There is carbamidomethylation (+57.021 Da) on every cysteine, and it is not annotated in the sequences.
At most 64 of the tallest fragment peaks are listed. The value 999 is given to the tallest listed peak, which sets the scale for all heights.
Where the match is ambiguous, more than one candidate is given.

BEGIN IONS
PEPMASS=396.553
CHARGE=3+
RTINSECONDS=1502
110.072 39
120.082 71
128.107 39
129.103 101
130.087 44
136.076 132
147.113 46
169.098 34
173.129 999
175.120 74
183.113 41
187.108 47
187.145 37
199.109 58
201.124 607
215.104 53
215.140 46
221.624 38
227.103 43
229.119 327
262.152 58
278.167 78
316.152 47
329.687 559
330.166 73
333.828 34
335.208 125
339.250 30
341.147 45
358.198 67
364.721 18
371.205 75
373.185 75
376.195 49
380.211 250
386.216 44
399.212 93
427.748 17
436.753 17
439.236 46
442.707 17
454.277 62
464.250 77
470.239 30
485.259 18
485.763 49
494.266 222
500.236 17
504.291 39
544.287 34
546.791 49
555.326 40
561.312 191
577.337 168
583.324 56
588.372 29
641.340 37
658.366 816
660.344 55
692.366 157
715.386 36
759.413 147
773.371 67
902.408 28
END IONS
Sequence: SLDITPGKNSR
Match probability: 0.99
Calculated mass: 1186.6306 Da
Matched intensity: 68%
Measured neutral mass: 1186.637 Da
Stretches of unproven order: S1-L2
Annotated peaks: 173.129 [a2] | 175.120 [y1] | 183.113 [b2-H2O] | 187.145 [internal IT-CO] | 199.109 [internal TP] | 201.124 [b2] | 215.140 [internal IT] | 229.119 [internal LD] | 262.152 [y2] | 316.152 [b3] | 329.687 [y6++] | 330.166 [internal DIT] | 371.205 [y7-H2O++] | 376.195 [y3] | 380.211 [y7++] | 427.748 [y8-H2O++] | 436.753 [y8++] | 485.259 [y9-H2O++] | 494.266 [y9++] | 504.291 [y4] | 544.287 [y5-NH3] | 561.312 [y5] | 641.340 [y6-NH3] | 658.366 [y6] | 759.413 [y7]

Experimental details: The material is from Homo sapiens. The digesting enzyme was trypsin. Spectra were acquired by HCD fragmentation.